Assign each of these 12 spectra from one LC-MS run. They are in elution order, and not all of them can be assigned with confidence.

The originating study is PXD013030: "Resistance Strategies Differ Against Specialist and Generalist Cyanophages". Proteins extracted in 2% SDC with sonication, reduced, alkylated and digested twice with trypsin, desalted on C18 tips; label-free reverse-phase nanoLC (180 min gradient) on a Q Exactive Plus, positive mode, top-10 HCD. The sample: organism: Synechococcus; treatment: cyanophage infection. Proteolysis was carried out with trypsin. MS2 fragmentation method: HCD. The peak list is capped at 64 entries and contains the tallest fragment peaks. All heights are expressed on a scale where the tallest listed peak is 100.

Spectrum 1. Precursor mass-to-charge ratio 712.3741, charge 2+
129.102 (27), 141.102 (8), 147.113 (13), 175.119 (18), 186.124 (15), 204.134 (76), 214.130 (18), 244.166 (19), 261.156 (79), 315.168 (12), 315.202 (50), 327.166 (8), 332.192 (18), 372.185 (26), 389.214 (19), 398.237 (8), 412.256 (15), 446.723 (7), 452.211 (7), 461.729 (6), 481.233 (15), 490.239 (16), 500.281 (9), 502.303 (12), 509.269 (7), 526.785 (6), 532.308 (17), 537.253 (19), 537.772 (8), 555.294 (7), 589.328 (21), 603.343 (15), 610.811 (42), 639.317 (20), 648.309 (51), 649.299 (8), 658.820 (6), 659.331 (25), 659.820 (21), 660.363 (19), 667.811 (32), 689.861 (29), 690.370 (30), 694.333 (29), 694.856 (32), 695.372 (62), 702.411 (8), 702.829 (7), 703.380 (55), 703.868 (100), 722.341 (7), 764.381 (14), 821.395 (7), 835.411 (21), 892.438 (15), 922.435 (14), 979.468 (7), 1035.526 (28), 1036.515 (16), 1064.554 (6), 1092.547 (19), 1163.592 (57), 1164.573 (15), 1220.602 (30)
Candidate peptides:
  GRH(+57.02)EGQVASLQGK (60%)
  GRHE(+57.02)GQVASLQGK (15%)
Too few site-determining ions to place the modification firmly.
Interpreted peaks (first sequence):
* 703.868 = precursor-17^2
* 204.134 = y2
* 610.811 = b11^2
* 1220.602 = b11
* 694.333 = a6
* 129.102 = y1-18
* 639.317 = b12^2
* 1092.547 = b10
* 537.253 = b4
* 214.130 = b2
* 332.192 = y3
* 532.308 = y5
* 490.239 = b9^2
* 481.233 = b9-18^2
* 186.124 = y2-18
* 892.438 = b8
* 603.343 = y6
* 147.113 = y1
* 315.168 = y3-17
* 702.411 = y7
* 537.772 = b10-18^2
* 821.395 = b7
* 446.723 = b8^2
* 979.468 = b9
* 722.341 = b6
* 1064.554 = a10

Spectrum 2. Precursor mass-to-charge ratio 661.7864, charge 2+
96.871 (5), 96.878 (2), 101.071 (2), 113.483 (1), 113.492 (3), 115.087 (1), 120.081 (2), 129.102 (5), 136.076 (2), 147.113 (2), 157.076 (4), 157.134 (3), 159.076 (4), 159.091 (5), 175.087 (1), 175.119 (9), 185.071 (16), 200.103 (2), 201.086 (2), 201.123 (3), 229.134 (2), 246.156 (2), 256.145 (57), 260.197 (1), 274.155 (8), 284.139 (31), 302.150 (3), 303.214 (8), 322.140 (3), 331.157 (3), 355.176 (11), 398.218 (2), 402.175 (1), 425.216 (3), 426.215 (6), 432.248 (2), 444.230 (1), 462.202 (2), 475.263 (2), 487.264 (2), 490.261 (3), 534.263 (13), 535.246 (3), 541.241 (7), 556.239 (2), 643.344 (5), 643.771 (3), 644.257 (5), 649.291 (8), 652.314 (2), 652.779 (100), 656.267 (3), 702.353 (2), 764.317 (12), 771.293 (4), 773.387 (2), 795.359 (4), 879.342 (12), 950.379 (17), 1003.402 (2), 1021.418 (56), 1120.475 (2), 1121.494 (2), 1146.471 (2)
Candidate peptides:
  W(+15.99)VAADDDSSNAR (75%)
Interpreted peaks:
* 652.779 = precursor-18^2
* 1021.418 = y10
* 284.139 = b2-18
* 950.379 = y9
* 534.263 = y5
* 764.317 = y7
* 879.342 = y8
* 355.176 = b3-18
* 175.119 = y1
* 274.155 = a2
* 649.291 = y6
* 541.241 = b5-18
* 426.215 = b4-18
* 159.091 = immonium W
* 771.293 = b7-18
* 302.150 = b2
* 656.267 = b6-18
* 1003.402 = y10-18
* 246.156 = y2
* 175.087 = a1

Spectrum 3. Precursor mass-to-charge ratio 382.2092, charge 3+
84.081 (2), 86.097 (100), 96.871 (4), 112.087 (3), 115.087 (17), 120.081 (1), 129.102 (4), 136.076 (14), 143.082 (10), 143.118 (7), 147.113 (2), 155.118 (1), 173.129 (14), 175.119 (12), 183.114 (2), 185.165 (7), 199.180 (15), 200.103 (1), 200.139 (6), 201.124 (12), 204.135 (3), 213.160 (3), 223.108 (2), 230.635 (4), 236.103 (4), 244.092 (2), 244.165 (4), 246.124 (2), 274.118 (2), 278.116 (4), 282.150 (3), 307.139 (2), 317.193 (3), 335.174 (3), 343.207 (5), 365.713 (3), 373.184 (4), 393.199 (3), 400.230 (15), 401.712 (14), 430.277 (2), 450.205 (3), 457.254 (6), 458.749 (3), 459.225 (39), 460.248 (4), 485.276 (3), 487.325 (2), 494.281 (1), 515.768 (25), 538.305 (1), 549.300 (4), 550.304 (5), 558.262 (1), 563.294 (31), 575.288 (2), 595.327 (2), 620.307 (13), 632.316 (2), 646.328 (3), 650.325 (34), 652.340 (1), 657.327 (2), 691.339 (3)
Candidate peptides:
  LIDQVDRER selected as M+1 (99%)
Modified residues: none
Theoretical neutral mass: 1142.6044 Da
Matched intensity: 43%
Bond coverage: 6 of 8
Interpreted peaks:
* 86.097 = immonium L/I
* 459.225 = y7^2
* 515.768 = y8^2
* 199.180 = a2
* 401.712 = y6^2
* 175.119 = y1
* 230.635 = y3^2
* 393.199 = y6-17^2
* 112.087 = immonium R-17
* 657.327 = y5-17
* 244.092 = internal DQ
* 575.288 = y4
* 558.262 = y4-17

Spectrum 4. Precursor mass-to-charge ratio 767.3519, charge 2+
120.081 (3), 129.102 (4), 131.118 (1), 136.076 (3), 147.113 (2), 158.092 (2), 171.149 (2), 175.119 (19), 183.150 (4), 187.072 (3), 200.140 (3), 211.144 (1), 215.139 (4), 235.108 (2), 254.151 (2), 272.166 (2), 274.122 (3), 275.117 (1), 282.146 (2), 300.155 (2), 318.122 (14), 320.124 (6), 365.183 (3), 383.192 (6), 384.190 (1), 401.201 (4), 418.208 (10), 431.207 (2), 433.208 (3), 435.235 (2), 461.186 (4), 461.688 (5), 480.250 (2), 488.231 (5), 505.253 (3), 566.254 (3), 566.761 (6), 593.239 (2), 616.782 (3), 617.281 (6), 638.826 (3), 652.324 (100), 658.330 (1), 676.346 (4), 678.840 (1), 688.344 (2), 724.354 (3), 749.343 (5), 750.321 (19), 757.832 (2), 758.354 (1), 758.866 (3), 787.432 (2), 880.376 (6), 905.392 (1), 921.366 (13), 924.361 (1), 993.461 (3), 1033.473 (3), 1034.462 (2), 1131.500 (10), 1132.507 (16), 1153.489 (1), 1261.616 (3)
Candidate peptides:
  EGITPLPC(+57.02)SQC(+57.02)NR selected as M+2 (90%)
Modified residues: carbamidomethylation on C8 and carbamidomethylation on C11
Theoretical neutral mass: 1530.6919 Da
Matched intensity: 29%
Bond coverage: 6 of 12
Interpreted peaks:
* 175.119 = y1
* 1132.507 = y9 iso1
* 921.366 = y7
* 1131.500 = y9
* 383.192 = b4-18
* 617.281 = y10^2 iso1
* 461.688 = y7^2 iso1
* 461.186 = y7^2
* 401.201 = b4
* 566.254 = y9^2
* 187.072 = b2
* 616.782 = y10^2
* 300.155 = b3
* 480.250 = b5-18
* 757.832 = precursor-17^2
* 1034.462 = y8
* 158.092 = y1-17
* 282.146 = b3-18

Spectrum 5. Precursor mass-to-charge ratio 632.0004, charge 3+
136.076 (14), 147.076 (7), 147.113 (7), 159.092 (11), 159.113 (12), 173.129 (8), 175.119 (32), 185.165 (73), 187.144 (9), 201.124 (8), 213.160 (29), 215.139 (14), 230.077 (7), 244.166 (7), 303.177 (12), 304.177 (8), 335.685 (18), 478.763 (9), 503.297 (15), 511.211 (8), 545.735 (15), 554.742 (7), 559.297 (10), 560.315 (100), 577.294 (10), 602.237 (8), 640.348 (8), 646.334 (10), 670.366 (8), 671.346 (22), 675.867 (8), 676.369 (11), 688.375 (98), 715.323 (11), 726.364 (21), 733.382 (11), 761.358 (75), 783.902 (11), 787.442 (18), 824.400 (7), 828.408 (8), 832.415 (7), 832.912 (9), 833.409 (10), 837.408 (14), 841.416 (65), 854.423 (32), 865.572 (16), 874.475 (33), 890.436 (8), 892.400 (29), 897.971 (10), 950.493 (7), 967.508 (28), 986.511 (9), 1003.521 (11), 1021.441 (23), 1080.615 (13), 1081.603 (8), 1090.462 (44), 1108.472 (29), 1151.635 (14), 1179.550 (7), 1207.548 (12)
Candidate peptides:
  VLN(+0.98)TDAQALIQSQAQHR (98%)
Modified residues: deamidation on N3
Theoretical neutral mass: 1892.9704 Da
Matched intensity: 30%
Bond coverage: 10 of 16
Interpreted peaks:
* 185.165 = a2
* 841.416 = y15^2
* 175.119 = y1
* 854.423 = y7
* 213.160 = b2
* 967.508 = y8
* 726.364 = y6
* 1151.635 = y10
* 783.902 = y14^2
* 676.369 = y12^2 iso1
* 733.382 = y13^2
* 833.409 = y15-17^2 iso1
* 832.912 = y15-17^2
* 640.348 = y11^2
* 675.867 = y12^2
* 832.415 = y15-18^2

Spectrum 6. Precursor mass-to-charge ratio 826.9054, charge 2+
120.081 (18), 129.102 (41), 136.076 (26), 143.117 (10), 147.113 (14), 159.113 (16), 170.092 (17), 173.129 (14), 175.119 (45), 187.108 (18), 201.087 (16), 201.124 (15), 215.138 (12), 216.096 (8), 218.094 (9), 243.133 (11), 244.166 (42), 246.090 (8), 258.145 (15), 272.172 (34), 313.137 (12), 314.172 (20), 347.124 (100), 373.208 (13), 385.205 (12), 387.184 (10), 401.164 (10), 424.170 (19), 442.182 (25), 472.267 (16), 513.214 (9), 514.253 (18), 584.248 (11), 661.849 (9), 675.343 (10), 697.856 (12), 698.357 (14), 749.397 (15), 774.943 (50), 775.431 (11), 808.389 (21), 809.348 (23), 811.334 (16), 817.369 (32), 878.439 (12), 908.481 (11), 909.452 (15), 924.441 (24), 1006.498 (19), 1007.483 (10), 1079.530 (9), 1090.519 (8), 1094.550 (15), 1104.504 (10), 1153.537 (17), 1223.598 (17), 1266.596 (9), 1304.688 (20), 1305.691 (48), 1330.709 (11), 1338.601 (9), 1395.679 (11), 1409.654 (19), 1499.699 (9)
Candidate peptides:
  SVAELM(+15.99)QEGTTW(+15.99)LR (70%)
Interpreted peaks:
* 175.119 = y1
* 1006.498 = y8
* 187.108 = b2
* 1153.537 = y9
* 472.267 = y3-18
* 159.113 = a2
* 749.397 = y6
* 258.145 = b3
* 878.439 = y7
* 1395.679 = y11
* 675.343 = y5-17
* 387.184 = b4

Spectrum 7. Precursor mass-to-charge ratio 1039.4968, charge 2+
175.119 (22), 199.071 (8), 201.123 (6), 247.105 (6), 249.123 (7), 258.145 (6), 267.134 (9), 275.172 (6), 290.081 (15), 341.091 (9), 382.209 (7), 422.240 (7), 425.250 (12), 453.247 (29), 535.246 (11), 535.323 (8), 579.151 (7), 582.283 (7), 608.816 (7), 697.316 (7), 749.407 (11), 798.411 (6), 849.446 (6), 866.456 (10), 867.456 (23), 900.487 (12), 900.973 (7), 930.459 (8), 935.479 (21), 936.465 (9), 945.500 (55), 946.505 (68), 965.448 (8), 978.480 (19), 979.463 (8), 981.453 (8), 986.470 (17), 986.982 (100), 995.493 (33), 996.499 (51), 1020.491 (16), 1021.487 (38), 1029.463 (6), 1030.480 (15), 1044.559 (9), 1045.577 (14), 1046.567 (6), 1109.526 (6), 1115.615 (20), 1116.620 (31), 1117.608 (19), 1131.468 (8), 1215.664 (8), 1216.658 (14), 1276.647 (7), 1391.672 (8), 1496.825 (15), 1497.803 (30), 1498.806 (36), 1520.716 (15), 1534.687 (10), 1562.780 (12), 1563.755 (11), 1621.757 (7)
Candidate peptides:
  EC(+57.02)C(+57.02)EPNAVAVPTLVSESGR selected as M+3 (35%)
  EC(+57.02)C(+57.02)EPN(+0.98)AVAVPTLVSESGR selected as M+2 (20%)
The extra dalton could be deamidation or an isotope peak.
Interpreted peaks (first sequence):
* 946.505 = y9 iso1
* 945.500 = y9
* 1116.620 = y11 iso1
* 175.119 = y1
* 1115.615 = y11
* 1496.825 = y15
* 290.081 = b2
* 535.246 = y5
* 1044.559 = y10
* 579.151 = b4
* 1029.463 = precursor-17^2

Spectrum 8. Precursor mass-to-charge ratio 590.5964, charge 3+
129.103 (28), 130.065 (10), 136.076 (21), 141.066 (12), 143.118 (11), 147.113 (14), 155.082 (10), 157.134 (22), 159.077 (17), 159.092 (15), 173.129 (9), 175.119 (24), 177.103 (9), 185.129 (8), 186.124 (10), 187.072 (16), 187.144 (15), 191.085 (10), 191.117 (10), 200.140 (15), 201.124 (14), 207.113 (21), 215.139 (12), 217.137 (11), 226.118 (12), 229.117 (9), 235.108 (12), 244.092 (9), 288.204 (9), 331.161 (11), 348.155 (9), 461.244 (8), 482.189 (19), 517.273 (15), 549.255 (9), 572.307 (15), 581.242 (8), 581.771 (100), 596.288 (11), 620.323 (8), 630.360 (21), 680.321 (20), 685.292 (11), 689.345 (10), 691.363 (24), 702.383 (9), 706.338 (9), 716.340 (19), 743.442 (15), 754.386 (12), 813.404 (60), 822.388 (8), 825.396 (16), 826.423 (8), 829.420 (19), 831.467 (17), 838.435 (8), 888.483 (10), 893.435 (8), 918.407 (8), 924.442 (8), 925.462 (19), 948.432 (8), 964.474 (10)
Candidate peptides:
  GETLEEYWEYTH(+57.02)R (30%)
  GETLEEYWE(+57.02)YTHR (5%)
Too few site-determining ions to place the modification firmly.
Interpreted peaks (first sequence):
* 175.119 = y1
* 136.076 = immonium Y
* 159.077 = a2
* 187.072 = b2
* 159.092 = immonium W
* 685.292 = y9^2
* 948.432 = y6

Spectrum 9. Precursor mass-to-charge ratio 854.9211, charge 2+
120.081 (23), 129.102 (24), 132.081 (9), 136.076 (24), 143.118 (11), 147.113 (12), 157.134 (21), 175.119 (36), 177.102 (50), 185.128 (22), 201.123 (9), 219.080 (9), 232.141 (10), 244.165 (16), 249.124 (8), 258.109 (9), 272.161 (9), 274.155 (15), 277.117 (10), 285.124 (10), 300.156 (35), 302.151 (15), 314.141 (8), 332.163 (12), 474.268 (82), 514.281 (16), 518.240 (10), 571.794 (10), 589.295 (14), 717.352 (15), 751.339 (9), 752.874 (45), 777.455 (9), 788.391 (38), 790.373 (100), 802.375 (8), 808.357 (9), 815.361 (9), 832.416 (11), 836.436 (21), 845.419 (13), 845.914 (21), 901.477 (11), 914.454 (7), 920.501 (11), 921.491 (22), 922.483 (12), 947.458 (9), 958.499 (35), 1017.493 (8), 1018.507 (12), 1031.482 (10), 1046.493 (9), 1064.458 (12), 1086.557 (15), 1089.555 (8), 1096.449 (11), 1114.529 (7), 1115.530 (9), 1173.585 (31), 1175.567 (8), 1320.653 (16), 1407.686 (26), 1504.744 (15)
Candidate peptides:
  (+57.02)-FPSFSQGLAQDPTTR (80%)
Interpreted peaks:
* 474.268 = y4
* 177.102 = a1
* 752.874 = y14^2
* 788.391 = y7
* 175.119 = y1
* 300.156 = internal PTT
* 958.499 = y9
* 1173.585 = y11
* 1407.686 = y13
* 120.081 = immonium F
* 185.128 = internal LA
* 157.134 = internal LA-28
* 845.914 = precursor-18^2
* 1320.653 = y12
* 274.155 = a2
* 717.352 = y6
* 1086.557 = y10
* 1504.744 = y14
* 302.151 = b2
* 589.295 = y5
* 332.163 = internal PSF
* 901.477 = y8
* 518.240 = b4-18
* 751.339 = b6
* 808.357 = b7

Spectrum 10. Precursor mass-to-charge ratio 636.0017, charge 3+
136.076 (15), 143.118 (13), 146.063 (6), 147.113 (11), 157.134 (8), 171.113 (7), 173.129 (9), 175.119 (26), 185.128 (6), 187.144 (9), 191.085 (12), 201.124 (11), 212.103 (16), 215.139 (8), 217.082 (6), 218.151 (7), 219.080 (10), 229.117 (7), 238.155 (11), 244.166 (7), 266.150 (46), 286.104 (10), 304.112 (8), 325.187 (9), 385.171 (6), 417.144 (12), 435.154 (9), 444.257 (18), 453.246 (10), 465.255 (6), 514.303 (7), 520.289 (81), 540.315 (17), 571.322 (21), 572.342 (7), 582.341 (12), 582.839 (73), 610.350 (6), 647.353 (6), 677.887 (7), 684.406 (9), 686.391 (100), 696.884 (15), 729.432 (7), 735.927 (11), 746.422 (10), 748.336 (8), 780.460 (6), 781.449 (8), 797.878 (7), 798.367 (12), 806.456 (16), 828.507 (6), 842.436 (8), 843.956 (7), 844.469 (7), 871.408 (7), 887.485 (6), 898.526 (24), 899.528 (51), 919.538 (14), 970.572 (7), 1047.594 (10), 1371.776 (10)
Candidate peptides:
  MSDTVPNLQLSFKPATR selected as M+1 (99%)
Modified residues: none
Theoretical neutral mass: 1903.9826 Da
Matched intensity: 31%
Bond coverage: 9 of 16
Interpreted peaks:
* 686.391 = y12^2
* 175.119 = y1
* 444.257 = y4
* 806.456 = y7
* 919.538 = y8
* 191.085 = a2
* 417.144 = b4-18
* 735.927 = y13^2
* 286.104 = internal SDT-18
* 219.080 = b2
* 1047.594 = y9
* 1371.776 = y12
* 453.246 = internal PNLQ
* 325.187 = internal PNL
* 435.154 = b4
* 304.112 = internal SDT
* 843.956 = y15^2
* 887.485 = y16^2

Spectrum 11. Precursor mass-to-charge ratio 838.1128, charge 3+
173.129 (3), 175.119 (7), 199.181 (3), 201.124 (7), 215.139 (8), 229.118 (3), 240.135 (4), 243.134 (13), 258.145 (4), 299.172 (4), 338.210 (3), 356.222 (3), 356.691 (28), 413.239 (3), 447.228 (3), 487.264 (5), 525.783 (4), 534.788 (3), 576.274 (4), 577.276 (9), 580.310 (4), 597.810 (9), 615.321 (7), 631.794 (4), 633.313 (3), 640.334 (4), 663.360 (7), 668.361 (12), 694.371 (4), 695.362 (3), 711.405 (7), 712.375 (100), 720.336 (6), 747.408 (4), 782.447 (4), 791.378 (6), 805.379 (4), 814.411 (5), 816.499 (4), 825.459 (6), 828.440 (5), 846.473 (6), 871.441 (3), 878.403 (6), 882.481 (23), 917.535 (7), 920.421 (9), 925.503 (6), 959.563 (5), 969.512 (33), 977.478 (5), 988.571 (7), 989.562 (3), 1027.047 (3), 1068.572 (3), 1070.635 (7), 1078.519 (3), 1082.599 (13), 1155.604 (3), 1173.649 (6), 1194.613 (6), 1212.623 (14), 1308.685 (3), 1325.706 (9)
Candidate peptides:
  ELIGQGIANTASGLLSGLPGAGATM(+57.02)R (35%)
Interpreted peaks:
* 1212.623 = b13
* 243.134 = b2
* 1325.706 = b14
* 215.139 = a2
* 175.119 = y1
* 711.405 = b7
* 720.336 = y7
* 1194.613 = b13-18
* 694.371 = b7-17
* 580.310 = b6-18
* 240.135 = internal SGL-18
* 258.145 = internal SGL
* 299.172 = internal IGQ
* 782.447 = b8
* 1308.685 = b14-17
* 1068.572 = b11
* 356.222 = b3
* 338.210 = b3-18
* 413.239 = b4
* 1155.604 = b12

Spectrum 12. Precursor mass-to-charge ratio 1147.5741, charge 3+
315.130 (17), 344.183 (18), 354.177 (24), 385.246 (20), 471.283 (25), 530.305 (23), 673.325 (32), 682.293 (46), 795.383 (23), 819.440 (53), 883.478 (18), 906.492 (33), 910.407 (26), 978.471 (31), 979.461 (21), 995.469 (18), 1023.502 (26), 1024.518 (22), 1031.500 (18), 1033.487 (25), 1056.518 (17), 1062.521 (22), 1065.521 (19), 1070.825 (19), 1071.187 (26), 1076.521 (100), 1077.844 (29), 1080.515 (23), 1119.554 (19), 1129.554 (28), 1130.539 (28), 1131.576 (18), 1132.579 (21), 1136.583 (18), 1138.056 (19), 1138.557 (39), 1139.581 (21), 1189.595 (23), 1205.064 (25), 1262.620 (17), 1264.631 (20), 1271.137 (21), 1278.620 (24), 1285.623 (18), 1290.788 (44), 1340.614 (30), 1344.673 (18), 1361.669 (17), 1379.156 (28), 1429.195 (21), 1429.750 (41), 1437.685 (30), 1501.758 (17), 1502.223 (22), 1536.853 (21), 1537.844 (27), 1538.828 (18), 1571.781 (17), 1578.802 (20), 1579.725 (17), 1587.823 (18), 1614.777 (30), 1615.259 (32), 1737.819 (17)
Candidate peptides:
  VIPQQGEFYGGWITSQVEGPFKGDPNHPELI selected as M+1 (85%)
Modified residues: none
Theoretical neutral mass: 3438.6885 Da
Matched intensity: 24%
Bond coverage: 10 of 30
Interpreted peaks:
* 1076.521 = y29^3
* 819.440 = y7
* 1437.685 = y26^2
* 471.283 = y4
* 1189.595 = y22^2
* 1062.521 = b9
* 1429.195 = y26-17^2
* 1271.137 = y23^2
* 1132.579 = y20^2
* 1119.554 = b10
* 1344.673 = y24^2
* 1501.758 = y27^2
* 1262.620 = y23-17^2